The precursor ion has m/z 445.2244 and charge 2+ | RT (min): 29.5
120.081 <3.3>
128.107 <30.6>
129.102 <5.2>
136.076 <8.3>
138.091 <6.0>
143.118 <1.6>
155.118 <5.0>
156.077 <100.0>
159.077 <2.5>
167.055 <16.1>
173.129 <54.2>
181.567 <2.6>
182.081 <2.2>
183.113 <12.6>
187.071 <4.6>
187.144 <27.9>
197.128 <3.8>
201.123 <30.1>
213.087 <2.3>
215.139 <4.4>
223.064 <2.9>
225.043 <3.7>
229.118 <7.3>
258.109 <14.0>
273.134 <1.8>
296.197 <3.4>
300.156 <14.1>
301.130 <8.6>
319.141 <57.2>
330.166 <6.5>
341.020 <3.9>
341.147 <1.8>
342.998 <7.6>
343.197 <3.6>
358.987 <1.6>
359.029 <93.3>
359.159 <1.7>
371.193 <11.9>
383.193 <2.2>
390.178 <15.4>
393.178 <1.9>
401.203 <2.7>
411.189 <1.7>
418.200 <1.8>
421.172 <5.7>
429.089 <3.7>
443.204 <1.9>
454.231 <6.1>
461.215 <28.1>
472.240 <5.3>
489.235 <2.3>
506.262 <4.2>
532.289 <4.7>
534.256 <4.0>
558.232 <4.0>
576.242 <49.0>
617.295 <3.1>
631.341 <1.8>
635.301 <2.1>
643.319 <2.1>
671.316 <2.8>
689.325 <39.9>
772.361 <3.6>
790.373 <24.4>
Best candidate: VTLDAAYH, 0.99
Chemical formula: C40H60N10O13 | Theoretical neutral mass: 888.4341 Da | Mass error: +0.1 ppm | Protein match: Myelin and lymphocyte protein (MAL, P21145) | Protein positions: 85-92 | Species: Homo sapiens
Matched peaks: 136.076: Imm-Y | 156.077: y1 | 159.077: DA-CO internal | 173.129: a2 | 183.113: b2-H2O | 187.071: DA internal | 187.144: TL-CO internal | 197.128: TL-H2O internal | 201.123: b2 | 215.139: TL internal | 229.118: LD internal | 258.109: DAA internal | 296.197: b3-H2O | 300.156: LDA internal | 301.130: y2-H2O | 319.141: y2 | 330.166: TLD internal | 371.193: LDAA internal | 390.178: y3 | 401.203: TLDA internal | 421.172: DAAY internal | 443.204: y4-H2O | 461.215: y4 | 558.232: y5-H2O | 576.242: y5 | 671.316: y6-H2O | 689.325: y6 | 772.361: y7-H2O | 790.373: y7

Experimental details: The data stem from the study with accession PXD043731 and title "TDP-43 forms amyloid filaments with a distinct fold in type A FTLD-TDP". Sample origin: Homo sapiens. Proteolytic enzyme: chymotrypsin. How were the spectra acquired? On Orbitrap Eclipse, using HCD.